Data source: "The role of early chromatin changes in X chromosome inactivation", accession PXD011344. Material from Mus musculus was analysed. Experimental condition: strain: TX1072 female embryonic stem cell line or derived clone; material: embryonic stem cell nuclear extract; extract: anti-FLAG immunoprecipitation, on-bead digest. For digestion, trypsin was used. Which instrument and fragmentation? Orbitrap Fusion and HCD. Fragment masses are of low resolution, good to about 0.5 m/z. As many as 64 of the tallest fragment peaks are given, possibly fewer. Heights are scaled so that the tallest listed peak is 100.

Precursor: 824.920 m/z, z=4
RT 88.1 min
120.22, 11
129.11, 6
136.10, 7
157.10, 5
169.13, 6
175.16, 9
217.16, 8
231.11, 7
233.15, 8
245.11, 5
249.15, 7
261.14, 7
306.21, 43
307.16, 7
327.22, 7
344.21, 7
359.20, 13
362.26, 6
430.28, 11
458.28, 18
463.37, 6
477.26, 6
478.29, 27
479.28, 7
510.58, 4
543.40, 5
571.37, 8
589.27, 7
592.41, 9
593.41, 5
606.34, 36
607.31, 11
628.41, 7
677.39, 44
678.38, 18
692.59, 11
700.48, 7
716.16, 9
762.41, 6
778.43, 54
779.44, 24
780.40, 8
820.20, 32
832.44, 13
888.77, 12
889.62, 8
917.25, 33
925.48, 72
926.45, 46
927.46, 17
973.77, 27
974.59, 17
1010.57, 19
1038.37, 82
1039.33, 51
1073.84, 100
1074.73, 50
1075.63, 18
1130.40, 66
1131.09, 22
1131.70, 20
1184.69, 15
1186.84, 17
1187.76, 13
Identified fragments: immonium F at 120.22; immonium Y at 136.10; y1-H2O+ at 157.10; y1+ at 175.16; a2+ at 217.16; b2+ at 245.11; y2+ at 306.21; b3+ at 359.20; a4+ at 430.28; b4+ at 458.28; y8++ at 463.37; y4+ at 478.29; b5+ at 571.37; y5-NH3+ at 589.27; y5+ at 606.34; y5+ isotope at 607.31; y6+ at 677.39; y6+ isotope at 678.38; b18+++ at 692.59; b6+ at 700.48; b19+++ at 716.16; y7+ at 778.43; y7+ isotope at 779.44; b15++ at 888.77; b16++ at 917.25; y8+ at 925.48; y8+ isotope at 926.45; b17++ at 973.77; b18++ at 1038.37; b19++ at 1073.84; b20++ at 1130.40; b10+ at 1184.69; b21++ at 1186.84
Proposed peptides:
  LMNVIEKEKVPYTDDGLEAIIFTAQGDMR 99%
Molecular formula: C145H234N36O47S2
Intensity explained: 68%
Bonds covered: 19 of 28
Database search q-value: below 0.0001
Organism: Mus musculus
Precursor neutral mass: 3295.651 Da
Stretches of unproven order: L1-M2, K7-V10, P11-D15, G26-D27